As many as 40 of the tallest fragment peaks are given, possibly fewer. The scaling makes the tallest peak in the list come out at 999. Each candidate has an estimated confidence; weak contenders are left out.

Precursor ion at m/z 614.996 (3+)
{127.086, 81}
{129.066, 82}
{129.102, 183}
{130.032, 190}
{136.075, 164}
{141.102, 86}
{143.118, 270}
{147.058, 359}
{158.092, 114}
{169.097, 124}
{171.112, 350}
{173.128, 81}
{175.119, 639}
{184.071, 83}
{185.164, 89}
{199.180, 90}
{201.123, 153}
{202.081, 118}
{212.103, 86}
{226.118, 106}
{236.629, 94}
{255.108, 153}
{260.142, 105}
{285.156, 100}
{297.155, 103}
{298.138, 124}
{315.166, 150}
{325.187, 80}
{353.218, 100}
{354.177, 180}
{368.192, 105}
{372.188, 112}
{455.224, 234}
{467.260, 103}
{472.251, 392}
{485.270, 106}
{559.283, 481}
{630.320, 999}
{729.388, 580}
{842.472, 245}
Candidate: VANSIIGATC(pam)LVASPAER [leaning, 70%]
Neutral mass: 1841.966 Da
Fragment assignments: 175.119 (y1) | 472.251 (y4) | 236.629 (y4 2+) | 559.283 (y5) | 630.320 (y6) | 729.388 (y7) | 842.472 (y8) | 171.112 (b2) | 285.156 (b3) | 372.188 (b4) | 485.270 (b5) | 158.092 (y1-NH3) | 455.224 (y4-NH3) | 354.177 (b4-H2O) | 467.260 (b5-H2O) | 143.118 (a2) | 129.066 (internal GA) | 141.102 (internal PA-CO) | 169.097 (internal PA) | 173.128 (internal SI-CO) | 184.071 (internal NS-H2O) | 201.123 (internal SI) | 202.081 (internal NS) | 297.155 (internal NSI-H2O) | 298.138 (internal PAE) | 315.166 (internal NSI)

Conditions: The digesting enzyme was trypsin. Which fragmentation method? HCD.